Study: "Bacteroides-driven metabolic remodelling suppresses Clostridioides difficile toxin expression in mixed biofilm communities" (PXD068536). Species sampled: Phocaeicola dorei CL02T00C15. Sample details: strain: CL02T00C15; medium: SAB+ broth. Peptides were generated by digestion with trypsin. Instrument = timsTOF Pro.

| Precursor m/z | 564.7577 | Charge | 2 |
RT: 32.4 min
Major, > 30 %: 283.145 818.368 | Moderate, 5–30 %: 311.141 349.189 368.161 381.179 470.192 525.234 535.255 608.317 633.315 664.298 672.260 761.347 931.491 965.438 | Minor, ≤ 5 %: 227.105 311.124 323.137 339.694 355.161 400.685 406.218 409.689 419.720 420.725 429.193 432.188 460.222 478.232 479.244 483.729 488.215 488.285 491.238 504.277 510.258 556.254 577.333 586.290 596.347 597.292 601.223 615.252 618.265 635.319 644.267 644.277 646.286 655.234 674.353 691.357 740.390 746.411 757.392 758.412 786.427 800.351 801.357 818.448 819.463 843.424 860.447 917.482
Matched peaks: 283.145: a_2 | 311.141: b_2 | 349.189: y_3 | 368.161: b_3 | 381.179: y_7++ | 400.685: y_8-H2O++ | 409.689: y_8++ | 460.222: y_4-H2O | 478.232: y_4 | 535.255: y_5 | 646.286: y_6-H2O | 664.298: y_6 | 761.347: y_7 | 818.368: y_8 | 965.438: y_9
Peptide: YFGPEGEMAK
Reliability: 99%
Formula: C51H73N11O16S | Calculated mass: 1127.4957 Da | Backbone bonds with an ion: 7 of 9 | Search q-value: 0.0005